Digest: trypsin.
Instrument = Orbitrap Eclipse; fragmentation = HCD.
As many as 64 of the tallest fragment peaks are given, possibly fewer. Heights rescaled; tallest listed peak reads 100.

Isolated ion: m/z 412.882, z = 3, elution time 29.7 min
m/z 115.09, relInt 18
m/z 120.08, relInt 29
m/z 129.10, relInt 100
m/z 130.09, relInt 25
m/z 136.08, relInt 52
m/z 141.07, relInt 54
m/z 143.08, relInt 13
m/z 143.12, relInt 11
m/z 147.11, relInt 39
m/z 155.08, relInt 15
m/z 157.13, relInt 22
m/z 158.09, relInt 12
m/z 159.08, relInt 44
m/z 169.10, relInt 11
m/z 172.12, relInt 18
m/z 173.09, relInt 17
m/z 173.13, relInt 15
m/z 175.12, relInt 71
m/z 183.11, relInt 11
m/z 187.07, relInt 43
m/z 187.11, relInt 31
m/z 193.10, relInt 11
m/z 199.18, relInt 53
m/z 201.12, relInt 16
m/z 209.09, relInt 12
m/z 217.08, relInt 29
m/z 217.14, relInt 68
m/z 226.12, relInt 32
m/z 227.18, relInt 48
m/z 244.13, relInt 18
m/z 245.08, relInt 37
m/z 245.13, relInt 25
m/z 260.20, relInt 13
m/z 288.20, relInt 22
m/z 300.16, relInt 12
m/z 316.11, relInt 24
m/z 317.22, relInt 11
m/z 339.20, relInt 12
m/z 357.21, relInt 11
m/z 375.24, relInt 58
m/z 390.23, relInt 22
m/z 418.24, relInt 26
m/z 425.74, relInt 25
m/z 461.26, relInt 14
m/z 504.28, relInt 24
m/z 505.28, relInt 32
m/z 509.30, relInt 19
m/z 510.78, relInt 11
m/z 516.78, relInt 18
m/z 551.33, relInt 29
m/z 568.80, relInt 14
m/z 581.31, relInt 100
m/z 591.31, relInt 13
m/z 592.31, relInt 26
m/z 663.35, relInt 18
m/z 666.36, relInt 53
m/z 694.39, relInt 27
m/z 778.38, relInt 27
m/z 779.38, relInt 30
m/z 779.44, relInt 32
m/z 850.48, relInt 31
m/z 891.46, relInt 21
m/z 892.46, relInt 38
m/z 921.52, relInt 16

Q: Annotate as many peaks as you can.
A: 129.10 [y1-H2O], 130.09 [y1-NH3], 147.11 [y1], 159.08 [a2], 187.07 [b2], 260.20 [y2], 300.16 [int(ALD)], 316.11 [b3], 317.22 [y3], 390.23 [y7 2+], 425.74 [y8 2+], 461.26 [y9 2+], 516.78 [y10-H2O 2+], 551.33 [y5], 666.36 [y6], 779.44 [y7], 850.48 [y8], 921.52 [y9]

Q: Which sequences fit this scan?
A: ADEAALDHPGLK (confidence 0.99)

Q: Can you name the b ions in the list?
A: b2 and b3.

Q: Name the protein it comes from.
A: COMM domain-containing protein 3 (LOC100754672, A0A3L7I2B0), residues 41 to 52.

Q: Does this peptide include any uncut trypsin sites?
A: None were missed.